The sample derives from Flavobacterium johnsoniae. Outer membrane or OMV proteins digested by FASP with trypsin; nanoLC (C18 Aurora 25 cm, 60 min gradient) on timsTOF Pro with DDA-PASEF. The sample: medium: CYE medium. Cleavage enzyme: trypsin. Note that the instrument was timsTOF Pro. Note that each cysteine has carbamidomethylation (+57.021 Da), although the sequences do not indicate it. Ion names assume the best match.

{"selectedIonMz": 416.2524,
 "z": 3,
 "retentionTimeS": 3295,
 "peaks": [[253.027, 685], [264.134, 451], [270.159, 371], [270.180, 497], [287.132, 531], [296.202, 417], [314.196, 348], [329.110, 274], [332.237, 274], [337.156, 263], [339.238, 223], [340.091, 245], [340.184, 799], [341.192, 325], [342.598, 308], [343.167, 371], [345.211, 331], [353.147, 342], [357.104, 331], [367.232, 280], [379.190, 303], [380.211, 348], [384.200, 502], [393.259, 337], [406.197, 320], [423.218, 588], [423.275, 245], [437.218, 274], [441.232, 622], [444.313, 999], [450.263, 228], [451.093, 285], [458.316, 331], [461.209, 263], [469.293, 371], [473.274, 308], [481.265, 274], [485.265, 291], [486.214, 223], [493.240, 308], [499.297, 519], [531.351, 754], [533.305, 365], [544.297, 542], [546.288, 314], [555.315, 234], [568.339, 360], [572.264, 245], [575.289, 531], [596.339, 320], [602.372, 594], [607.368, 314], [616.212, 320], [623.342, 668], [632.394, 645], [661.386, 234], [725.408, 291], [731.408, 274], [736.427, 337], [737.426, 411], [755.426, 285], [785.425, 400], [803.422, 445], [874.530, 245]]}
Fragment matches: 444.313 [y4], 531.351 [y5], 632.394 [y6], 803.422 [b7], 785.425 [b7-H2O], 874.530 [y8]
Rank 1: FKPLETSLLAK
Confidence: fairly high, 90%
Chemical formula: C59H99N13O16; Monoisotopic mass: 1245.7333 Da; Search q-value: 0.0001; Residues whose order the peaks leave open: F1-P3, L4-E5, L8-K11